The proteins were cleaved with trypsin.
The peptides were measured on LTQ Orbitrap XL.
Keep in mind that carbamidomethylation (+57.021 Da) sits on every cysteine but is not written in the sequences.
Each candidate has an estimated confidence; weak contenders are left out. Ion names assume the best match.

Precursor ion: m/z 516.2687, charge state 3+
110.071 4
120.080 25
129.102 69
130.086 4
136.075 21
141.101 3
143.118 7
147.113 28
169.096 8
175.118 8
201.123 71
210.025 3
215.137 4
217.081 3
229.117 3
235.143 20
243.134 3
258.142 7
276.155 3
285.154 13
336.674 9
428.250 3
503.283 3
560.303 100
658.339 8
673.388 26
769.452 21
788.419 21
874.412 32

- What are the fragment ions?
  560.303 is y5, 201.123 is a2, 129.102 is y1-H2O, 874.412 is b8, 147.113 is y1, 673.388 is y6, 788.419 is y7, 285.154 is int(IGN), 658.339 is b6, 258.142 is y2-H2O, 215.137 is int(LE-CO), 130.086 is y1-NH3, 229.117 is b2, 276.155 is y2, 428.250 is b4, 503.283 is y4, 217.081 is int(TD), 243.134 is int(LE)

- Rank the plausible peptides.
  DLKATETDIGNLEK
Est. probability: 99%

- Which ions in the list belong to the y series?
  y1, y2, y4, y5, y6 and y7.